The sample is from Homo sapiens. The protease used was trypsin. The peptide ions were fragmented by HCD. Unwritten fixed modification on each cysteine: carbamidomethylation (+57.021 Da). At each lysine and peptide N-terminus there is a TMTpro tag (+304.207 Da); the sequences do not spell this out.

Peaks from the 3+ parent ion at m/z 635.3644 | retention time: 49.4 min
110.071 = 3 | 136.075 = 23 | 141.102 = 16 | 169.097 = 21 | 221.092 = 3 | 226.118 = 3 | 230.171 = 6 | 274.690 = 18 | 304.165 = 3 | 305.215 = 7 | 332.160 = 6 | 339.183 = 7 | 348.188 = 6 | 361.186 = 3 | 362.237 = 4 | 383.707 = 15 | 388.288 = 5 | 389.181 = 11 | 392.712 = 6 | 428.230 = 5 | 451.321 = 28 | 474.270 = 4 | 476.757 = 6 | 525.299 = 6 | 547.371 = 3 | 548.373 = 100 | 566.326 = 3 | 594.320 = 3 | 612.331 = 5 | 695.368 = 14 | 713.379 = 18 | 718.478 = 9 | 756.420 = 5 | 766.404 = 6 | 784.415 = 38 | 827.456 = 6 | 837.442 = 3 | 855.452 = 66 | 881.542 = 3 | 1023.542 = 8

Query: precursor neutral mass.
The value is 1903.071 Da, the product of (m/z − 1.00728) and 3.

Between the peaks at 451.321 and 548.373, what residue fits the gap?
The step is 97.052; proline (P) has residue mass 97.053 and matches it.

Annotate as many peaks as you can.
451.321 [y1]; 548.373 [y2]; 274.690 [y2++]; 718.478 [y4]; 881.542 [y5]; 362.237 [b1]; 525.299 [b2]; 612.331 [b3]; 713.379 [b4]; 784.415 [b5]; 855.452 [b6]; 1023.542 [b8]; 594.320 [b3-H2O]; 695.368 [b4-H2O]; 766.404 [b5-H2O]; 837.442 [b6-H2O]; 756.420 [a5]; 827.456 [a6]; 141.102 [int. AP-CO]; 169.097 [int. AP]; 221.092 [int. YG]; 332.160 [int. PAY]; 389.181 [int. PAYG]; 136.075 [Imm-Y]; 305.215 [intact tag]

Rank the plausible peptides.
GYSTAAPAYGLPK (99%)

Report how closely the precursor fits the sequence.
Computed m/z 635.3640, giving +0.7 ppm error.